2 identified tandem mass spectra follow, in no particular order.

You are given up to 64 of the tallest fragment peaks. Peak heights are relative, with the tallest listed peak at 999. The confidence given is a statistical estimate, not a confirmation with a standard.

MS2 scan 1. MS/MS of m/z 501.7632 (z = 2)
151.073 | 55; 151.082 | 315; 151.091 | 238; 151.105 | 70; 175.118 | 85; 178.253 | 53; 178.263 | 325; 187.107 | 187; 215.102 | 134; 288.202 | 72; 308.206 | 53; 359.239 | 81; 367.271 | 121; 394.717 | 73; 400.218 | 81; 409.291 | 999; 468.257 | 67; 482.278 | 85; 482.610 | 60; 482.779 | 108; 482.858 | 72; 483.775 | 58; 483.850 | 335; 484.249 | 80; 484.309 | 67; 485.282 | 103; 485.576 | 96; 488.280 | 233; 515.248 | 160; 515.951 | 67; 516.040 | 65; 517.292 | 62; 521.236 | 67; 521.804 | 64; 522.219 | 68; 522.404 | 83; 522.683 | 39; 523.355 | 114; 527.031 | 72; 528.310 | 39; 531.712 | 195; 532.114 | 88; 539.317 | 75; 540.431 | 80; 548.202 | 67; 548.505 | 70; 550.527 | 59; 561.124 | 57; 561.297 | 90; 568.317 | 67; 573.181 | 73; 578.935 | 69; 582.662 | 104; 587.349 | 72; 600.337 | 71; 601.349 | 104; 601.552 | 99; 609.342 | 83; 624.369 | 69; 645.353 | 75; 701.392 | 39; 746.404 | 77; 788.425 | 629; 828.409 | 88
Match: DVSNVEAIR
Certainty: 99%
Calculated monoisotopic mass: 1001.5142 Da; Explained intensity: 25%; Bonds covered: 7 of 8; From protein: Synemin (SYNM, O15061); Protein positions: 1465-1473
Peak annotations: 175.118: y1; 187.107: a2; 215.102: b2; 288.202: y2; 359.239: y3; 394.717: y7^2; 400.218: VSNV internal; 488.280: y4; 515.248: b5; 587.349: y5; 701.392: y6; 788.425: y7; 828.409: b8

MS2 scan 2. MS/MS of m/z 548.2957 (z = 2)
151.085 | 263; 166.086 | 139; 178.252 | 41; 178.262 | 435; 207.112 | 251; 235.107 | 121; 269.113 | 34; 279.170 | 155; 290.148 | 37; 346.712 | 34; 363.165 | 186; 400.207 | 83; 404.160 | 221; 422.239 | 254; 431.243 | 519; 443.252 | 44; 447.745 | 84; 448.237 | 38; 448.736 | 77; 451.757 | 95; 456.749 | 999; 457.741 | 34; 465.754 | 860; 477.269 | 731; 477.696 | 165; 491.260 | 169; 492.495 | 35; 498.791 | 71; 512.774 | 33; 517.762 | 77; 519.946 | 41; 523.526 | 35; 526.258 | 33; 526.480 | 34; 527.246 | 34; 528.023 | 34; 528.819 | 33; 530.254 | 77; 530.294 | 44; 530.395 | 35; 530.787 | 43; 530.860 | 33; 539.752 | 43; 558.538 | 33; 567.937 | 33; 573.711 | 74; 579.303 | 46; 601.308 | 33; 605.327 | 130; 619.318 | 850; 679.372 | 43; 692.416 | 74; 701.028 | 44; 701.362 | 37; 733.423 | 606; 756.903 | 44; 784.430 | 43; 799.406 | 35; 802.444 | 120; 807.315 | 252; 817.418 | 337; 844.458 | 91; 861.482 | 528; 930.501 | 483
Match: AYQKQPTIF
Certainty: 99%
Calculated monoisotopic mass: 1094.5760 Da; Explained intensity: 71%; Bonds covered: 7 of 8; From protein: Small ribosomal subunit protein uS17 (RPS11, P62280); Protein positions: 9-17
Peak annotations: 166.086: y1; 207.112: a2; 235.107: b2; 279.170: y2; 363.165: b3; 400.207: b7-H2O^2; 422.239: y7-H2O^2; 431.243: y7^2; 456.749: b8-H2O^2; 465.754: b8^2; 477.269: y4; 491.260: b4; 512.774: y8^2; 601.308: b5-H2O; 605.327: y5; 619.318: b5; 733.423: y6; 799.406: b7-H2O; 817.418: b7; 844.458: y7-NH3; 861.482: y7; 930.501: b8

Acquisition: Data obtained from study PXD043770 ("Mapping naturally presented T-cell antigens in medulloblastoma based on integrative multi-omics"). Origin (species): Homo sapiens. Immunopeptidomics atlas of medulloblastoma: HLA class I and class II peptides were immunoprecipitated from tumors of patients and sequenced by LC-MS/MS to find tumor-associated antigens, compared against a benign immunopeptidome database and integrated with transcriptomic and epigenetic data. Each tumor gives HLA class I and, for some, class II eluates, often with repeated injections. The analysis was done without digesting the sample with a protease. The peptide ions were fragmented by CID; the mass spectrometer was Orbitrap Fusion Lumos.